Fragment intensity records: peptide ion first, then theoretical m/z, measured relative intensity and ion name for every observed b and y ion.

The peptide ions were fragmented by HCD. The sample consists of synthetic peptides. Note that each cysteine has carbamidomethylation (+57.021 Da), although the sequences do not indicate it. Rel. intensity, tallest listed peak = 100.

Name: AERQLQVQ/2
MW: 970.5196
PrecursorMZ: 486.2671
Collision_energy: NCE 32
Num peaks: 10
147.076 65 y1
201.087 3 b2
246.145 22 y2
299.669 4 b5++
357.188 9 b3
363.698 8 b6++
485.247 13 b4
598.331 25 b5
726.389 100 b6
825.458 30 b7

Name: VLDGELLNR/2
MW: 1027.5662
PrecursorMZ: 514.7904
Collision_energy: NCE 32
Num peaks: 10
175.119 4 y1
213.160 13 b2
289.162 4 y2
328.187 3 b3
402.246 7 y3
515.330 14 y4
644.373 4 y5
701.394 36 y6
816.421 100 y7
929.505 18 y8

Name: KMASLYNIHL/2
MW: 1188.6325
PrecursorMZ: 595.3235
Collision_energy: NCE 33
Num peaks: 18
132.102 2 y1
260.143 10 b2
269.161 100 y2
331.180 8 b3
382.245 11 y3
404.705 1 b7++
418.212 3 b4
496.288 16 y4
529.776 10 b9++
531.296 7 b5
659.351 20 y5
694.359 8 b6
772.435 9 y6
808.402 20 b7
859.467 21 y7
921.486 39 b8
930.504 53 y8
1061.545 30 y9

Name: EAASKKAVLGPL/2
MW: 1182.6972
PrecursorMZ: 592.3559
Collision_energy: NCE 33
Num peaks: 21
132.102 1 y1
201.087 15 b2
229.155 100 y2
272.124 17 b3
286.176 46 y3
359.156 8 b4
399.260 7 y4
456.797 5 y9++
492.316 8 y10++
498.329 2 y5
526.809 4 b11++
527.835 9 y11++
615.346 7 b6
686.383 10 b7
697.461 6 y7
785.452 21 b8
825.556 4 y8
898.536 21 b9
912.588 13 y9
955.557 18 b10
983.625 3 y10

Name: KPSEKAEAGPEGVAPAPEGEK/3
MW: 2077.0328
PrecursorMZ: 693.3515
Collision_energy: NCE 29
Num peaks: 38
147.113 2 y1
226.155 6 b2
333.177 7 y3
364.185 21 y7++
399.703 8 y8++
421.224 2 b8++
442.230 4 b4
449.735 2 b9++
462.219 1 y4
498.261 4 b10++
559.272 37 y5
562.783 20 b11++
570.325 2 b5
590.796 13 y12++
591.293 33 b12++
619.307 3 y13++
630.309 8 y6
640.828 30 b13++
676.346 32 b14++
724.873 1 b15++
727.362 100 y7
760.391 4 b16++
770.404 7 b7
798.399 50 y8
841.441 9 b8
897.468 7 y9
898.463 15 b9
926.950 4 y19++
954.489 20 y10
966.471 3 b20++
975.476 15 y20++
1083.532 5 y11
1124.558 2 b11
1180.584 3 y12
1181.580 4 b12
1237.606 2 y13
1280.648 3 b13
1351.685 4 b14

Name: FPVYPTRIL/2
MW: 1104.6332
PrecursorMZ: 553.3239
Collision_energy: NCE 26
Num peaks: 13
245.128 32 b2
300.197 4 y5++
344.197 27 b3
381.729 4 y6++
431.235 2 b7++
479.790 94 y8++
487.777 4 b8++
502.335 3 y4
507.260 20 b4
599.388 100 y5
762.451 79 y6
861.519 55 y7
958.572 7 y8

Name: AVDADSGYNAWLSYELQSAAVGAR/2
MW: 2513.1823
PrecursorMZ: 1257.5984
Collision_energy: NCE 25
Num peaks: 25
175.119 11 y1
246.156 4 y2
286.140 3 b3
303.178 42 y3
402.246 19 y4
472.204 4 b5
473.283 21 y5
544.320 16 y6
631.352 30 y7
759.411 22 y8
779.321 10 b8
872.495 24 y9
893.364 11 b9
964.401 33 b10
1001.537 28 y10
1150.480 22 b11
1164.601 27 y11
1251.633 100 y12
1263.564 26 b12
1350.596 4 b13
1364.717 68 y13
1550.796 54 y14
1621.833 22 y15
1735.876 24 y16
1883.845 4 b17